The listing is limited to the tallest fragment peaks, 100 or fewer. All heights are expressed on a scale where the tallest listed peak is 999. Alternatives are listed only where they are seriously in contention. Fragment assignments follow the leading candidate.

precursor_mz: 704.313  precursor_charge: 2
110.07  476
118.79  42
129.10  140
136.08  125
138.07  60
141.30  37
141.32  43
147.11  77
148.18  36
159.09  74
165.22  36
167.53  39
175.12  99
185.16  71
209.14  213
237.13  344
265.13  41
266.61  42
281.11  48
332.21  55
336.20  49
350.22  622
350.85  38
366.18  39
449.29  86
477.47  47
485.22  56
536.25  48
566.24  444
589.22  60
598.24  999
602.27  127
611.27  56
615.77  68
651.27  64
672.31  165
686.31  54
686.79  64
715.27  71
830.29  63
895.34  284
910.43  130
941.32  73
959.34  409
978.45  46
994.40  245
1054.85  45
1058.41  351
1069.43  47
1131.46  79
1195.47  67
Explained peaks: 175.12 (y(1)); 485.22 (y(3)); 715.27 (y(5)); 830.29 (y(6)); 959.34 (y(7)); 1058.41 (y(8)); 1195.47 (y(9)); 598.24 (y(9)++); 350.22 (b(3)); 449.29 (b(4)); 536.25 (y(4)-CH4SO); 651.27 (y(5)-CH4SO); 895.34 (y(7)-CH4SO); 941.32 (y(7)-H2O); 994.40 (y(8)-CH4SO); 1131.46 (y(9)-CH4SO); 566.24 (y(9)-CH4SO++); 589.22 (y(9)-H2O++); 332.21 (b(3)-H2O); 185.16 (a(2)); 672.31 (prec-CH4SO++); 209.14 (int(VH-CO)); 237.13 (int(VH)); 336.20 (int(VHV)); 366.18 (int(HVE)); 110.07 (H immonium); 136.08 (Y immonium)
ID: LVHVEDDDM(ox)YR 0.99
Elemental formula: C59H90N16O22S
Monoisotopic mass: 1406.6136 Da
Backbone bonds with an ion: 7 of 10
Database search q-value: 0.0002
Measured neutral mass: 1406.611 Da

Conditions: Species of origin: Marchantia polymorpha. The sample: run type: fraction series; material: thallus with rhizoids; pooled conditions: Tak-1, Tak-2, Mpfer-1, Mpmri-1; extract: strong cation exchange fractionation; fraction: SCX fraction 7. For digestion, trypsin was used. Peptides were fragmented with HCD and the spectra were recorded on Q Exactive Plus.